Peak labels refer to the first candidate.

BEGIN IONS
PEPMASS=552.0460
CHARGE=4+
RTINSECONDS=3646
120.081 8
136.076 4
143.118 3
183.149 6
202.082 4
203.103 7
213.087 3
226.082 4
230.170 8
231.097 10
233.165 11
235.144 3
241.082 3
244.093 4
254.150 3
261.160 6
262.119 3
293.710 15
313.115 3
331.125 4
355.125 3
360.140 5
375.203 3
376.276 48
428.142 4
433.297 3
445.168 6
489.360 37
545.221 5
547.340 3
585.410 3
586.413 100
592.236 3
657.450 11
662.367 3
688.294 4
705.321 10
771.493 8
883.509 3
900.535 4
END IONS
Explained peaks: 376.276 -> y1 +K[TMT6plex]; 489.360 -> y2 +L; 586.413 -> y3 +P; 293.710 -> y3 2+; 657.450 -> y4 +A; 771.493 -> y5 +N; 900.535 -> y6 +E; 261.160 -> b2 +IF; 375.203 -> b3 +N; 705.321 -> b7; 883.509 -> y6-NH3; 688.294 -> b7-NH3; 233.165 -> a2; 202.082 -> int. NS; 203.103 -> int. TE-CO; 213.087 -> int. TE-H2O; 226.082 -> int. EN-H2O; 231.097 -> int. TE; 244.093 -> int. EN; 262.119 -> int. FN; 331.125 -> int. SGAD; 360.140 -> int. TEE; 120.081 -> Imm-F; 230.170 -> cleaved tag
Matches:
1. IFNSGADLSGITEENAPLK[TMT6plex], very strong, 99%
Chemical formula: C94[13C]4H158N23[15N]O33 | Theoretical neutral mass: 2204.1528 Da | Precursor error: +1.0 ppm | Cleavages seen: 9 of 18 | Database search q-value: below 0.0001 | Source protein: Alpha-1-antitrypsin 1-5 (Serpina1e, Q00898) | Location: 329-347 | Species: Mus musculus | Observed mass: 2204.155 Da | Residues the ladder does not order: I1-F2, S4-D7, L8-E13

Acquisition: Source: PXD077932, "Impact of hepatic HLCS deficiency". The specimen is from Mus musculus. Recorded for this sample: run type: fraction series; material: liver; genotype: Hlcs floxed; time: 24 h fasted; tmt mix: eGFP-injected control and iCre-injected Hlcs liver knockout; fraction: 14. enzyme=trypsin. Acquisition details: instrument Orbitrap Fusion Lumos, fragmentation HCD.